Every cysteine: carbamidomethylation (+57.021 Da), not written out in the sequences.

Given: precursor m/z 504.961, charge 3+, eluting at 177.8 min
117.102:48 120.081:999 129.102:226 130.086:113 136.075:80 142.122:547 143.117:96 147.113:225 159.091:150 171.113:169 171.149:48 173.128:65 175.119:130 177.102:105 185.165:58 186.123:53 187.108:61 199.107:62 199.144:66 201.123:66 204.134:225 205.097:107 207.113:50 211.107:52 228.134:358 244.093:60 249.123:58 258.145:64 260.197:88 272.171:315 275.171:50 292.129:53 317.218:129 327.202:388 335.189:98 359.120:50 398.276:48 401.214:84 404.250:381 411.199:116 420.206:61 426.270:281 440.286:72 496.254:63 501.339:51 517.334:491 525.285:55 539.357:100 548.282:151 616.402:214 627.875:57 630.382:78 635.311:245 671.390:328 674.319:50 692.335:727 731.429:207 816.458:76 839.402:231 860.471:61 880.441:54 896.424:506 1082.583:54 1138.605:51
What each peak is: y1-H2O = 129.102 | y1-NH3 = 130.086 | y1 = 147.113 | y2-H2O = 186.123 | y2-NH3 = 187.108 | y2 = 204.134 | b2-NH3 = 211.107 | b2 = 228.134 | int. SLG = 258.145 | y3 = 317.218 | b3 = 327.202 | int. NED = 359.120 | a4 = 398.276 | y4 = 404.250 | b4 = 426.270 | int. QVVL = 440.286 | y5 = 517.334 | b5 = 539.357 | y6 = 616.402 | y7 = 731.429 | y8 = 860.471 | b8-NH3 = 880.441
Leading candidate: VQVVLNEDVLSLGK (prob. 0.99)
Molecular formula: C67H117N17O22
Monoisotopic mass: 1511.8559 Da
Bonds covered: 12 of 13

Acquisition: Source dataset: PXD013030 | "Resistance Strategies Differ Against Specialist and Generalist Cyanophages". The protease used was trypsin. How were the spectra acquired? On Q Exactive, using HCD.